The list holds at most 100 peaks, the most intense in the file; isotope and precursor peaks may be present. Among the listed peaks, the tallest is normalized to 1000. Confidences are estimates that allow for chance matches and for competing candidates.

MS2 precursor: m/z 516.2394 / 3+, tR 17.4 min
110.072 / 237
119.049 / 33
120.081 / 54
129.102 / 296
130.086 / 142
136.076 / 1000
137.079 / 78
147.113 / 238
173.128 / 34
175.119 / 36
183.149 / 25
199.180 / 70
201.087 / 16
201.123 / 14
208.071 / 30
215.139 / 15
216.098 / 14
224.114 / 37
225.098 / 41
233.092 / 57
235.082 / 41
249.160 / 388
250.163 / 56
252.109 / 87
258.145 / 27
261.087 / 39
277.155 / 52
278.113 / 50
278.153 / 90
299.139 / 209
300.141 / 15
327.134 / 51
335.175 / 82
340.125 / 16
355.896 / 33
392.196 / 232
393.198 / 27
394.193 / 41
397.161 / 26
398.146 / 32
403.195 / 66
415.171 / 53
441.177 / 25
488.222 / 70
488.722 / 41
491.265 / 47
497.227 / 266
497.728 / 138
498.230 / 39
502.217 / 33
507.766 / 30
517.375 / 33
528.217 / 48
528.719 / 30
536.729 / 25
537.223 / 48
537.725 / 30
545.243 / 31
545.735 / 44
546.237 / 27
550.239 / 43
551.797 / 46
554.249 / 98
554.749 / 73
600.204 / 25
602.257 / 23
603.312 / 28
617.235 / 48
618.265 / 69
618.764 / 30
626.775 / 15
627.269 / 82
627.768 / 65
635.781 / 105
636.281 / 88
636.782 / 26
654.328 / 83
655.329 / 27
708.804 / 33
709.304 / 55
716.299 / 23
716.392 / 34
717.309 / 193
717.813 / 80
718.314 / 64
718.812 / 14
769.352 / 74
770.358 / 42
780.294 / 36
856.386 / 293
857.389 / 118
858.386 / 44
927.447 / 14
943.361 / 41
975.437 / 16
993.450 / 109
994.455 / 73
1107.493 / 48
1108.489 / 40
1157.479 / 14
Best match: IYYNHSDYVGGMK (0.99)
Formula: C70H99N17O21S
Precursor error: +2.7 ppm
Intensity explained: 81%
Bond coverage: 12 of 12
From protein: Large ribosomal subunit protein uL13 (rplM, C7G8L1)
Location: 73-85
Protein's organism: Roseburia intestinalis
Fragment assignments: y1 147.113, y2 278.153, y3 335.175, y4 392.196, y5 491.265, y6 654.328, y7 769.352, y8 856.386, y9 993.450, y9(2+) 497.227, y10 1107.493, y10(2+) 554.249, y11(2+) 635.781, y12(2+) 717.309, b2 277.155, y1-H2O 129.102, y1-NH3 130.086, y9-H2O 975.437, y9-H2O(2+) 488.222, y10-H2O(2+) 545.243, y10-NH3(2+) 545.735, y11-NH3(2+) 627.269, y12-NH3(2+) 708.804, a2 249.160, int NH-CO 224.114, int HS 225.098, int NH 252.109, int YN 278.113, int YY-CO 299.139, int YY 327.134, int HSD 340.125, int YNH 415.171, int YYN 441.177, Imm-H 110.072, Imm-Y 136.076, Imm-Y 13C 137.079, a2 13C 250.163, int YY-CO 13C 300.141, y4 13C 393.198, y9-H2O(2+) 13C 488.722, y9(2+) 13C 497.728, y9(2+) 13C2 498.230, y10-NH3(2+) 13C 546.237, y10(2+) 13C 554.749, y11-NH3(2+) 13C 627.768, y11(2+) 13C 636.281, y11(2+) 13C2 636.782, y6 13C 655.329, y12-NH3(2+) 13C 709.304, y12(2+) 13C 717.813, y12(2+) 13C2 718.314, y12(2+) 13C3 718.812, y7 13C 770.358, y8 13C 857.389, y8 13C2 858.386, y9 13C 994.455, y10 13C 1108.489

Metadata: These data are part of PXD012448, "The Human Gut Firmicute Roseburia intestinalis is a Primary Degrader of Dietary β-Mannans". organism=Roseburia intestinalis L1-82. Recorded for this sample: strain: L1-82; genome: PRJNA30005; medium: YCFA with 0.5% acetylated galactoglucomannan; time: mid-exponential phase. Enzymatic digestion was performed using trypsin. Acquisition: HCD on Q Exactive.